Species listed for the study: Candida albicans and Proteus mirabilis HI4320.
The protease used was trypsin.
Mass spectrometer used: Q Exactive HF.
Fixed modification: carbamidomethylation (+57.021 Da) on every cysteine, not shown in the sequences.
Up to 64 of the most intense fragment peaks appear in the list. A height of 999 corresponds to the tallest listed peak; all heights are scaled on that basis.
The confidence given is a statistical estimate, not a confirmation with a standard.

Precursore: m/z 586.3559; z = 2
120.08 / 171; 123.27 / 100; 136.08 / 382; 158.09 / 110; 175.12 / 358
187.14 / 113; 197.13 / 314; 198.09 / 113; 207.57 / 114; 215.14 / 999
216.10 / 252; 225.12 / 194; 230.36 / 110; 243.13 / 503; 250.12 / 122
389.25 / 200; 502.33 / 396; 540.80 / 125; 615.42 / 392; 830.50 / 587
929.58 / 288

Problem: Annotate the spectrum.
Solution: 175.12 [y1 +R] | 389.25 [y3 +TL] | 502.33 [y4 +I] | 615.42 [y5 +I] | 830.50 [y7 +SQ] | 929.58 [y8 +V] | 243.13 [b2 +EL] | 158.09 [y1-NH3] | 225.12 [b2-H2O] | 215.14 [a2] | 198.09 [internal SQ-H2O] | 216.10 [internal SQ]

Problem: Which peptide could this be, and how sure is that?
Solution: ELVSQIITLR [0.99]

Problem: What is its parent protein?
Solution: Probable ATPase (PMI0740, B4ET52, Proteus mirabilis), residues 487 to 496.

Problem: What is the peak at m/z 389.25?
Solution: That peak, m/z 389.25, is y3: the last 3 residues (TLR), charge 1+.

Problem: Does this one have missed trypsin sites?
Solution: It has none.